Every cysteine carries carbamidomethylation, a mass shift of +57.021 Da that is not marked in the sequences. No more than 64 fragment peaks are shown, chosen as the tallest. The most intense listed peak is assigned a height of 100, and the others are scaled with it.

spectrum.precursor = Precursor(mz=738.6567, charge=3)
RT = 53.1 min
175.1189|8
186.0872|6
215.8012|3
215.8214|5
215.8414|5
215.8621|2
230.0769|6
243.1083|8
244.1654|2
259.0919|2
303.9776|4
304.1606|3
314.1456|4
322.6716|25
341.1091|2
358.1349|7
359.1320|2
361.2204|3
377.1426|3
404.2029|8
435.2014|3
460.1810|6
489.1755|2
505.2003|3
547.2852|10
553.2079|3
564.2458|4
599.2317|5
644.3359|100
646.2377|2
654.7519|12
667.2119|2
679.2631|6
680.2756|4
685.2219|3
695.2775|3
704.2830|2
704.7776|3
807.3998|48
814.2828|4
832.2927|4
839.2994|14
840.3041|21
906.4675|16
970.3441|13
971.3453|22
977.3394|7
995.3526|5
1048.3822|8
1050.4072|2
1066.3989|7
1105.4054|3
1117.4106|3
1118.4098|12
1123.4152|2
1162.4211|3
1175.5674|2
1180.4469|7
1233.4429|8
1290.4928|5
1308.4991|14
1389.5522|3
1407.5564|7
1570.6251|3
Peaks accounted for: 175.12 is y1, 186.09 is int(GQ), 259.09 is b2, 314.15 is int(AGGQ), 322.67 is y6++, 361.22 is y3, 404.20 is y7++, 489.18 is b7-H2O++, 547.29 is y5, 553.21 is b9-H2O++, 644.34 is y6, 646.24 is b11-NH3++, 654.75 is b11++, 667.21 is b5-H2O, 685.22 is b5, 695.28 is b12-H2O++, 704.28 is b12++, 807.40 is y7, 814.28 is b6-H2O, 832.29 is b6, 906.47 is y8, 977.34 is b7-H2O, 995.35 is b7, 1048.38 is b8-H2O, 1066.40 is b8, 1105.41 is b9-H2O, 1123.42 is b9, 1162.42 is b10-H2O, 1180.45 is b10, 1290.49 is b11-H2O, 1308.50 is b11, 1389.55 is b12-H2O, 1407.56 is b12, 1570.63 is b13
Peptide: EEECHFYAGGQVYPGEVSR (confident)
Mods: only the fixed ones; Theoretical neutral mass: 2212.9484 Da; Intensity explained: 65%; Bond coverage: 13 of 18; Protein: Peroxiredoxin-4 (PRDX4, Q9BGI2); Location: 51-69; Organism: Bos taurus; Precursor neutral mass: 2212.948 Da; Stretches of unproven order: E3-H5, G15-E16, V17-S18
Another precursor seems to contribute: GANDFMCDEMER/2 at m/z 737.77, with 243.11 is b3, 304.16 is y2, 358.13 is b4, 435.20 is y3, 505.20 is b5, 564.25 is y4, 839.30 is y6, 970.34 is y7, 1117.41 is y8

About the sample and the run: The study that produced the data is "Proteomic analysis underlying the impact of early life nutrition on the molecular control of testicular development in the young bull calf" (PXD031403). Sample: Bos taurus. Sample details: material: testes parenchyma. Enzymatic digestion was performed using trypsin. The instrument in this experiment was Q Exactive; ions were fragmented by HCD.